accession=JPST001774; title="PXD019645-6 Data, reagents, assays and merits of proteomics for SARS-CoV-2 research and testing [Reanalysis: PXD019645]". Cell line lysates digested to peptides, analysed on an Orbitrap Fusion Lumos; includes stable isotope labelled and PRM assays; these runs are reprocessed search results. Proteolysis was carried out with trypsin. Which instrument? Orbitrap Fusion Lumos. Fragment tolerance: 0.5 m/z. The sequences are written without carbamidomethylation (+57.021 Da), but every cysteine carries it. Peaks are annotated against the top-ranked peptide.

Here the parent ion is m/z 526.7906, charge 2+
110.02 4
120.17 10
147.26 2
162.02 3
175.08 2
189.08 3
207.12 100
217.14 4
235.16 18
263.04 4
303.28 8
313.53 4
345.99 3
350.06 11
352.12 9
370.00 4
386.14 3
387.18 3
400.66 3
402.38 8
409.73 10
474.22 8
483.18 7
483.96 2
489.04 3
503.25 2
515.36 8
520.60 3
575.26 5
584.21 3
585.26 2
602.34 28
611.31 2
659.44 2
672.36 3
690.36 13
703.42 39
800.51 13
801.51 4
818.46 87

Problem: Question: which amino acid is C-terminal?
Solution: Lysine (K)

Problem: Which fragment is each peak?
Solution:
- 120.17: immonium F
- 147.26: y1
- 207.12: a2
- 217.14: b2-H2O
- 235.16: b2
- 303.28: y2
- 350.06: b3
- 352.12: y6++
- 402.38: y3
- 409.73: y7++
- 474.22: y8-H2O++
- 515.36: y4
- 602.34: y5
- 703.42: y6
- 800.51: y7-H2O
- 818.46: y7

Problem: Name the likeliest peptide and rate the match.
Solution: SFDTSLVRK
Est. probability: 99%